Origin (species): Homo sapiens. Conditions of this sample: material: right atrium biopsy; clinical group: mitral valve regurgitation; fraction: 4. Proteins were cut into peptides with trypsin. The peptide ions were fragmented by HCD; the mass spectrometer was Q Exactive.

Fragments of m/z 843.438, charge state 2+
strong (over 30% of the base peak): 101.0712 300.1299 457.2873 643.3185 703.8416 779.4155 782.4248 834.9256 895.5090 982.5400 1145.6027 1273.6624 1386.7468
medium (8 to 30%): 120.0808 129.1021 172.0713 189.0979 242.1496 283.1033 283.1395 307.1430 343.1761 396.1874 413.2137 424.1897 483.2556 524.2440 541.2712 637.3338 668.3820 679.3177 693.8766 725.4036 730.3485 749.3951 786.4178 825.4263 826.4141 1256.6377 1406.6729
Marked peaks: 101.0712 [imm Q]; 129.1021 [y1-H2O]; 172.0713 [b2]; 242.1496 [int. QI]; 283.1033 [b3-NH3]; 300.1299 [b3]; 396.1874 [b4-NH3]; 413.2137 [b4]; 457.2873 [y4]; 483.2556 [y10-NH3²⁺]; 524.2440 [b5-NH3]; 541.2712 [b5]; 637.3338 [y12²⁺]; 668.3820 [y6]; 693.8766 [y13²⁺]; 725.4036 [y7]; 749.3951 [y14-NH3²⁺]; 782.4248 [y8]; 786.4178 [y15²⁺]; 834.9256 [precursor-NH3²⁺]; 895.5090 [y9]; 982.5400 [y10]; 1145.6027 [y11]; 1256.6377 [y12-NH3]; 1273.6624 [y12]; 1386.7468 [y13]
Possible sequences:
1. NGQIQYSIGGPNPGRK - confident
Modified residues: none; Molecular formula: C72H116N24O23; Calculated mass: 1684.8645 Da; Share of listed intensity explained: 77%; Cleavages seen: 11 of 15; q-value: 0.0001; Source protein: NHL repeat-containing protein 2 (NHLRC2, Q8NBF2); Residues whose order the peaks leave open: P11-N12, P13-K16